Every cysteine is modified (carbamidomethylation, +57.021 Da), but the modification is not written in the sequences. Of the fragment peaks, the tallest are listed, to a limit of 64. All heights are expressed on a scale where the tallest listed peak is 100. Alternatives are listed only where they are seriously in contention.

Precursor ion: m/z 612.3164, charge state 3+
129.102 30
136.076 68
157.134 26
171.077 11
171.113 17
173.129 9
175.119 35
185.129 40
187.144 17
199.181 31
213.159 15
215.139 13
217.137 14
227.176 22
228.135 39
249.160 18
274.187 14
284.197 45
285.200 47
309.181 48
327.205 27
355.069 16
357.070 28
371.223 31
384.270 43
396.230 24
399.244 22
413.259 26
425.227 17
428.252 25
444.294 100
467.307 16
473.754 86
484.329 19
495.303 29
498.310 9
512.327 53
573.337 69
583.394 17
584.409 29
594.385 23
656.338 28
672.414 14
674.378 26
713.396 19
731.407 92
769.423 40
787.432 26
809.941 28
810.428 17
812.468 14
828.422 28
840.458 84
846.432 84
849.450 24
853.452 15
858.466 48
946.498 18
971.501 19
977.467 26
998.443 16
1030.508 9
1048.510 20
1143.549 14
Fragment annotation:
mz,ion
444.294,y4
731.407,y7
840.458,b8-H2O
846.432,y8
573.337,y5
858.466,b8
769.423,b7-H2O
185.129,internal-IA
175.119,y1
656.338,b6-H2O
828.422,y8-H2O
809.941,y15²⁺
977.467,y9
674.378,y6
157.134,internal-IA-CO
787.432,b7
1048.510,y10
971.501,b9-H2O
713.396,y7-H2O
187.144,internal-TI-CO
171.113,internal-GL
853.452,y16²⁺
213.159,internal-LV
1143.549,b11-H2O
274.187,y2
215.139,internal-TI
1030.508,y10-H2O
Proposed peptides: {"ESTVRTIAMDGTEGLVR": "very strong, 99%"}
Modified residues: none
Theoretical neutral mass: 1833.9255 Da
Error: +1.0 ppm
Protein's organism: Homo sapiens
Order not fixed by the main ion series: T3-I7, G14-L15

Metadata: Organism of origin: Homo sapiens. Sample conditions: material: glioblastoma cell line cells. Fragmentation = HCD.